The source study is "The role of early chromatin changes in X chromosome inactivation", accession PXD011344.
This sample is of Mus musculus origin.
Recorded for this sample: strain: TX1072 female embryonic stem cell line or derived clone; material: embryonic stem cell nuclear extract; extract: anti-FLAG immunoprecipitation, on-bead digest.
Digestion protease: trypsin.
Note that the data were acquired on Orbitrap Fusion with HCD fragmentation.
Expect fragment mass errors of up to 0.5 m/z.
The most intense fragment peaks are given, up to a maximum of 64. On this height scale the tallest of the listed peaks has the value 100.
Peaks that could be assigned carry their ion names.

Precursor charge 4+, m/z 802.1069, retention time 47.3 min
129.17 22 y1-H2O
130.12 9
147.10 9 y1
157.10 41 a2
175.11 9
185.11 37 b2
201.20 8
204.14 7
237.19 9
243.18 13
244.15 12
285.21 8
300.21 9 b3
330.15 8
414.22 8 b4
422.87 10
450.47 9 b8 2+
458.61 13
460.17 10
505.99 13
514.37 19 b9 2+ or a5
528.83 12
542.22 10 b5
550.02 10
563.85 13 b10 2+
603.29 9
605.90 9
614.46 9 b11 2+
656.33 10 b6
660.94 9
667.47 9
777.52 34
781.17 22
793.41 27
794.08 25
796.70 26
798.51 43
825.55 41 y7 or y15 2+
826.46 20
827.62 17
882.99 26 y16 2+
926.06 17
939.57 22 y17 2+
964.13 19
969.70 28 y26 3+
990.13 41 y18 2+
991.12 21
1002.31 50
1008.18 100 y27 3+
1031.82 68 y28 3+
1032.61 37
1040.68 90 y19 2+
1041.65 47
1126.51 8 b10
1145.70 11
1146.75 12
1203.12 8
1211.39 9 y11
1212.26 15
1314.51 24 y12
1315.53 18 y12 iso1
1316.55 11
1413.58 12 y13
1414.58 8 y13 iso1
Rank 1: LADNQNKDQVTTLDVHVCD(-h2o)CEGTVNNCM(ox)K (confidence 45%) or LADNQNKDQVTTLDVHVCDCE(-h2o)GTVNNCM(ox)K (confidence 20%) or LADNQNKDQVTTLDVHVCDCEGT(-h2o)VNNCM(ox)K (confidence 15%)
The site of the modification is ambiguous.
Neutral mass: 3204.398 Da